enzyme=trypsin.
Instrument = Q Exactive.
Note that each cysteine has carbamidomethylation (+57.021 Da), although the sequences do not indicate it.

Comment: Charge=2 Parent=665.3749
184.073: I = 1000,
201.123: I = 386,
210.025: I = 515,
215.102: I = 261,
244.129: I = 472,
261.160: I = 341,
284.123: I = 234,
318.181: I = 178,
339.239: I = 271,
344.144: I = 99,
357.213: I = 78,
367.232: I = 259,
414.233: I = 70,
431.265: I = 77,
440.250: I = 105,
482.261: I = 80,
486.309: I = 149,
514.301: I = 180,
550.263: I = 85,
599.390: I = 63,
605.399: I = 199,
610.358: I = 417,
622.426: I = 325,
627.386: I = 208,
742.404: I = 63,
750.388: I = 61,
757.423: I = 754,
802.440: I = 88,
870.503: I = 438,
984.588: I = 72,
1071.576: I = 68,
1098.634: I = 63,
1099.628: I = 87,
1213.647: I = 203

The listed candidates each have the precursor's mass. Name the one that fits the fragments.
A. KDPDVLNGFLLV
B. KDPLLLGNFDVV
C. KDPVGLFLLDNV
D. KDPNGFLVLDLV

C = KDPVGLFLLDNV. The b and y ion matches total 1 for A, 1 for B, 6 for C and 1 for D.

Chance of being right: 0.99
Peaks accounted for: 244.129: b2+, 440.250: b4+, 610.358: b6+, 757.423: b7+, 870.503: b8+, 1098.634: b10+, 215.102: y2-NH3+, 318.181: int. GLF, 367.232: int. PVGL, 431.265: int. GLFL, 514.301: int. PVGLF, 627.386: int. PVGLFL